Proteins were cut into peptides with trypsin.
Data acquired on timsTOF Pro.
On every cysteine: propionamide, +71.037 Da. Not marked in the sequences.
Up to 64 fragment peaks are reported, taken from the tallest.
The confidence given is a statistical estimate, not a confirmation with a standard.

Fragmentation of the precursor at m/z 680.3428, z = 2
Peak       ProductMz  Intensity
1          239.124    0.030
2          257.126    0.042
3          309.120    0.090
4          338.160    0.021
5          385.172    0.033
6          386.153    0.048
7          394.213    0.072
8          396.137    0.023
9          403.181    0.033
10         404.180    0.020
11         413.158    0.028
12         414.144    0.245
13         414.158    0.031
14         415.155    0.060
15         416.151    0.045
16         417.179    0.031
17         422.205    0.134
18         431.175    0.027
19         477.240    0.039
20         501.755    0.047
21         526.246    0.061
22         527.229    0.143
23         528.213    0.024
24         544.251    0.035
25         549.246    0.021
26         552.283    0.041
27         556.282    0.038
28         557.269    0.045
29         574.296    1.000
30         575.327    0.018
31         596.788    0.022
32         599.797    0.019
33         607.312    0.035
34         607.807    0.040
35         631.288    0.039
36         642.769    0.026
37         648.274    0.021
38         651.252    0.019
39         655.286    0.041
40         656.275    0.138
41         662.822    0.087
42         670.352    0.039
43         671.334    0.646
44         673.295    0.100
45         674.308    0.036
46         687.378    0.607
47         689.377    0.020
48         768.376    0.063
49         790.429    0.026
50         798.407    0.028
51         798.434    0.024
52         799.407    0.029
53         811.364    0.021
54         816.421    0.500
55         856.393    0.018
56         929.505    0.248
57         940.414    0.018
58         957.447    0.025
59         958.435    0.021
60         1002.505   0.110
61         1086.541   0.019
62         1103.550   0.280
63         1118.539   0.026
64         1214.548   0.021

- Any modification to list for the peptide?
  No.

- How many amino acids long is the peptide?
  Peptide length = 11 residues.

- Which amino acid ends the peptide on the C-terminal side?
  It is arginine (R).

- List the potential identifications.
  QQCLELPSQSR, high

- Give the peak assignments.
  m/z 477.240: y4+
m/z 574.296: y5+ +P
m/z 687.378: y6+ +L
m/z 816.421: y7+ +E
m/z 929.505: y8+ +L
m/z 1103.550: y9+ +C
m/z 552.283: y9++
m/z 257.126: b2+ +QQ
m/z 431.175: b3+ +C
m/z 544.251: b4+ +L
m/z 673.295: b5+ +E
m/z 556.282: y5-H2O+
m/z 557.269: y5-NH3+
m/z 670.352: y6-NH3+
m/z 798.407: y7-H2O+
m/z 799.407: y7-NH3+
m/z 1086.541: y9-NH3+
m/z 607.312: y10-H2O++
m/z 607.807: y10-NH3++
m/z 413.158: b3-H2O+
m/z 414.144: b3-NH3+
m/z 526.246: b4-H2O+
m/z 527.229: b4-NH3+
m/z 655.286: b5-H2O+
m/z 656.275: b5-NH3+
m/z 768.376: b6-H2O+
m/z 403.181: a3+
m/z 671.334: precursor-H2O++
m/z 417.179: int. CLE

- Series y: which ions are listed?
  y4, y5, y6, y7, y8 and y9.

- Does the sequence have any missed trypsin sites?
  No missed sites.

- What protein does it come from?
  Nck-associated protein 1 (NCKAP1, Q9Y2A7), residues 554 to 564.